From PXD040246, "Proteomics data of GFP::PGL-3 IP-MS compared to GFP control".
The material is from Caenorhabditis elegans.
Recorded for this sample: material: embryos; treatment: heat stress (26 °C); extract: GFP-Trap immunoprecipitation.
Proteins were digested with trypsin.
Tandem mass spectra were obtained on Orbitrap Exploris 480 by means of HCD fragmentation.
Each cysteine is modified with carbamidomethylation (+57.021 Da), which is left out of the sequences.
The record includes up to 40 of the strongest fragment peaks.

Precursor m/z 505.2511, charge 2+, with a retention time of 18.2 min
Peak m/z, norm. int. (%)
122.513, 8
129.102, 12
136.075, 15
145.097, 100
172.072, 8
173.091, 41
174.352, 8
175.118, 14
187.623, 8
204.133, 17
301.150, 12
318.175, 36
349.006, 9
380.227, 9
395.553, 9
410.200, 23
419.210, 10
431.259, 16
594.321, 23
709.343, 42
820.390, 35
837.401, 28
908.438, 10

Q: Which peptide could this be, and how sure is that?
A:
1. TAQDYLNGK (almost certain)

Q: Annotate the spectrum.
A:
145.097 → a2
709.343 → y6
173.091 → b2
318.175 → y3
837.401 → y7
410.200 → y7-H2O 2+
594.321 → y5
204.133 → y2
431.259 → y4
136.075 → immonium Y
129.102 → y1-H2O
301.150 → b3
908.438 → y8
419.210 → y7 2+
172.072 → int NG

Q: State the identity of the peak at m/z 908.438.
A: The ion y8 gives the peak at m/z 908.438; it corresponds to the last 8 residues (AQDYLNGK), charge 1+.

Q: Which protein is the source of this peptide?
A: 26S proteasome non-ATPase regulatory subunit 13 (rpn-9, Q22253), residues 2 to 10.

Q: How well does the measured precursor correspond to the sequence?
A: Referenced to the computed m/z of 505.2511, the error is 0.0 ppm.